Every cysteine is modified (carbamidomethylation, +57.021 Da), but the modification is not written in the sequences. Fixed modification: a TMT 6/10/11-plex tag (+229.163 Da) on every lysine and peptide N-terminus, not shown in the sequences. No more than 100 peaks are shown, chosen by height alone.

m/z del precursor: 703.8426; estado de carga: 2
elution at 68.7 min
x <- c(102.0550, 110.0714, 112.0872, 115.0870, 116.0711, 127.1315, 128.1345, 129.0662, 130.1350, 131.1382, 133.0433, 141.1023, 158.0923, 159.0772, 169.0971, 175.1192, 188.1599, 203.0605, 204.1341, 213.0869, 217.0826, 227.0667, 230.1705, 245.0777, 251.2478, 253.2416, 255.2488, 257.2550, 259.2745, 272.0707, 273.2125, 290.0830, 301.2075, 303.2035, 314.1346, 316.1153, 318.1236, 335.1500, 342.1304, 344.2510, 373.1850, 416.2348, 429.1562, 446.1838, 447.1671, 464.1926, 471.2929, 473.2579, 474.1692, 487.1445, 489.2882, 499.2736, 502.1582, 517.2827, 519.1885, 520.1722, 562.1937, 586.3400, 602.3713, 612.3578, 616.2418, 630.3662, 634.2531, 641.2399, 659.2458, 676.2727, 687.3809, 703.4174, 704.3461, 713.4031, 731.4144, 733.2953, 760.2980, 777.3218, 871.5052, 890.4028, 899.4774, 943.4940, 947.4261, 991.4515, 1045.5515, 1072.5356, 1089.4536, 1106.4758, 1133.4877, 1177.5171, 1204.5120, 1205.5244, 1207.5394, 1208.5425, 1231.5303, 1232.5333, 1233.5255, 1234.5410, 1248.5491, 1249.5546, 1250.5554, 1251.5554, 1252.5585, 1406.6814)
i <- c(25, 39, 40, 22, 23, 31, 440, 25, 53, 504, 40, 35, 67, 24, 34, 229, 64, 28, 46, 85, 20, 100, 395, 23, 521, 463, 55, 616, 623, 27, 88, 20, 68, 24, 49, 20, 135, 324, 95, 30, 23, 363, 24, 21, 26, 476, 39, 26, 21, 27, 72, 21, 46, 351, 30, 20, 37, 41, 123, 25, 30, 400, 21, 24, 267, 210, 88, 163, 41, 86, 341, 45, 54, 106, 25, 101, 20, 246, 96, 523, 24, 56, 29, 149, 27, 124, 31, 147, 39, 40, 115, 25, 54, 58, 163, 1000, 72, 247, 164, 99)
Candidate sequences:
#1 ADTLTPDECR (confidence 0.99)
Modifications: only the fixed ones
Chemical formula: C54[13C]4H96N15[15N]O22S
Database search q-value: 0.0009
From protein: Septin 7 (MGAL_10B012631, A0A8B6EAT0)
Position in protein: 342-351
Neutral mass: 1405.671 Da
Order not shown by the fragments: P6-D7
Ions assigned:
imm(E): 102.0550
imm(R-NH3): 112.0872
reporter: 127.1315
reporter: 128.1345
reporter: 130.1350
reporter: 131.1382
imm(C(cam)): 133.0433
y1-NH3: 158.0923
y1: 175.1192
internal PD: 213.0869
internal DT: 217.0826
internal DE-H2O: 227.0667
intact tag: 230.1705
internal DE: 245.0777
internal EC-H2O: 272.0707
a1: 273.2125
internal EC: 290.0830
b1: 301.2075
internal TPD: 314.1346
y2-NH3: 318.1236
y2: 335.1500
internal PDE: 342.1304
b2: 416.2348
y3-H2O: 446.1838
y3-NH3: 447.1671
y3: 464.1926
a3: 489.2882
b3-H2O: 499.2736
internal PDEC: 502.1582
b3: 517.2827
y4-NH3: 562.1937
a4: 602.3713
b4-H2O: 612.3578
b4: 630.3662
y5-NH3: 659.2458
y5: 676.2727
a5: 703.4174
b5-H2O: 713.4031
b5: 731.4144
y6-NH3: 760.2980
y6: 777.3218
y7: 890.4028
b7: 943.4940
y8: 991.4515
b8: 1072.5356
y9-NH3: 1089.4536
y9: 1106.4758
precursor: 1406.6814

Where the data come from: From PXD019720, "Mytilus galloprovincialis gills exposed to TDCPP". Sample species: Mytilus galloprovincialis. Sample details: run type: fraction series; material: gills; mixed conditions: control, solvent control (acetone) and TDCPP 10 µg/L at 7 and 28 days; extract: high pH reversed-phase peptide fraction; fraction: fraction 1. Peptides were generated by digestion with trypsin. Instrument used: LTQ Orbitrap Elite.